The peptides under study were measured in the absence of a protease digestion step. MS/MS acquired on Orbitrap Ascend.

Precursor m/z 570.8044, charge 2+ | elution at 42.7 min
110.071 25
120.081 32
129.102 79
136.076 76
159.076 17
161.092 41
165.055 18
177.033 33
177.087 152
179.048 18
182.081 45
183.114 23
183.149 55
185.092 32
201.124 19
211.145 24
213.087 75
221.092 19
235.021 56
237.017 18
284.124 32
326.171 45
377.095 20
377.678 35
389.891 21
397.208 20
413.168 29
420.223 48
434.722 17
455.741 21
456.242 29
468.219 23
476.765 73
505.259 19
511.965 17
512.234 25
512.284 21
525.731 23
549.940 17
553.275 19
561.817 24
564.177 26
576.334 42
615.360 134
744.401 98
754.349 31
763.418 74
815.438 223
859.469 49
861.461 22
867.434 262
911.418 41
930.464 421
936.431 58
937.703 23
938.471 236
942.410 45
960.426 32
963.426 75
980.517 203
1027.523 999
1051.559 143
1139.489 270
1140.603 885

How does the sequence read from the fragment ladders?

From precursor m/z 570.8044 and charge 2+, the neutral mass comes to 1139.594 Da.

The y series is read from the C-terminus and starts from water plus a proton (19.018):
y2 161.092: +142.074 = tentatively A + A
y? 615.360: +454.268 = a gap (residues unknown)
y? 744.401: +129.041 = E
y? 815.438: +71.037 = A
y? 930.464: +115.026 = D
y? 1027.523: +97.059 = P
Subtract the last y ion from the whole peptide (MH+): 113.08 = L/I

From a start of one proton (1.007), the b ions read from the N-terminal end:
b2 211.145: +210.138 = a gap that may be L/I + P (this step gives no order)
b3 326.171: +115.026 = D
b4 397.208: +71.037 = A
b? 867.434: +470.226 = a gap (residues unknown)
b? 980.517: +113.083 = L/I
b? 1051.559: +71.042 = A
Last b ion to MH+ minus water: 71.03 = A

Joining the ladders at b 867.434 and y 615.360: 341.19 = a gap (residues unknown)

Together the steps give LPDAE[341.19]LAA, with each open stretch written as its mass. L stands for leucine or isoleucine, which have the same mass.

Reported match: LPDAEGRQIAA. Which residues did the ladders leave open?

Gap 341.19 -> GRQ (341.181)
Calculated mass 1139.593 Da; observed 1139.594 Da.

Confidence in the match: 99%
Fragment ions:
mz,ion
161.092,y2
183.149,a2
185.092,PD-CO internal
211.145,b2
213.087,PD internal
284.124,PDA internal
326.171,b3
397.208,b4
413.168,PDAE internal
505.259,y10-H2O^2+
615.360,y6
744.401,y7
815.438,y8
867.434,b8
930.464,y9
980.517,b9
1027.523,y10
1051.559,b10
1140.603,precursor